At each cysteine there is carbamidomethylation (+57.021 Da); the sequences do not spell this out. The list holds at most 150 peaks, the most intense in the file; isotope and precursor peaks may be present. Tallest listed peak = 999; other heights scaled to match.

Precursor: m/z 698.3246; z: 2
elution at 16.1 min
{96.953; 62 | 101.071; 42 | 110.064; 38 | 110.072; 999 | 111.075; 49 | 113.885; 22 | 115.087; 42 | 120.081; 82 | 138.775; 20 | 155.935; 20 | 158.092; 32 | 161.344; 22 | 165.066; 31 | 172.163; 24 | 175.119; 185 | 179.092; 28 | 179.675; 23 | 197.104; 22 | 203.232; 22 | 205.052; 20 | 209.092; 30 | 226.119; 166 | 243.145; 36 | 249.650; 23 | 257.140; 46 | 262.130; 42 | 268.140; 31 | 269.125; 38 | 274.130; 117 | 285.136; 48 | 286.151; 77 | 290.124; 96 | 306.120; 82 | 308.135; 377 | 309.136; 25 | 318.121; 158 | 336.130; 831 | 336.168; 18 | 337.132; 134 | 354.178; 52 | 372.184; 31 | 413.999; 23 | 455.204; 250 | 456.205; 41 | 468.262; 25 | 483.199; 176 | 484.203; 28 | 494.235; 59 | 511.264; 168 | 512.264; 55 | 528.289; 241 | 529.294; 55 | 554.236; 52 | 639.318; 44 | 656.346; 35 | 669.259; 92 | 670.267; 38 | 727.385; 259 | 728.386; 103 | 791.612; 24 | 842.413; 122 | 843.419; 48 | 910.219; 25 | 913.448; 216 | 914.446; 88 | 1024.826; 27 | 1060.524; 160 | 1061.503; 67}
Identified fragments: 101.07 (imm. Q), 110.07 (imm. H), 111.08 (imm. H isotope), 120.08 (imm. F), 158.09 (y1-NH3), 175.12 (y1), 226.12 (internal QP), 257.14 (internal HF-CO), 285.14 (internal HF), 286.15 (y2-NH3), 308.14 (a3), 309.14 (a3 isotope), 318.12 (b3-H2O), 336.13 (b3), 337.13 (b3 isotope), 354.18 (internal QPQ), 455.20 (a4), 456.21 (a4 isotope), 483.20 (b4), 484.20 (b4 isotope), 511.26 (y4-NH3), 512.26 (y4-NH3 isotope), 528.29 (y4), 529.29 (y4 isotope), 554.24 (b5), 639.32 (y5-NH3), 656.35 (y5), 669.26 (b6), 670.27 (b6 isotope), 727.39 (y6), 728.39 (y6 isotope), 842.41 (y7), 843.42 (y7 isotope), 913.45 (y8), 914.45 (y8 isotope), 1060.52 (y9)
Proposed peptide: [Gln->pyro-Glu]-QSHFADAQPQQR [0.99]
PTMs: cyclisation to pyroglutamate on the N-terminus | Calculated monoisotopic mass: 1394.6327 Da | Error: +1.4 ppm | Matched intensity: 82% | Observed mass: 1394.635 Da

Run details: Enzymatic digestion was performed using trypsin. Precursors were fragmented using HCD.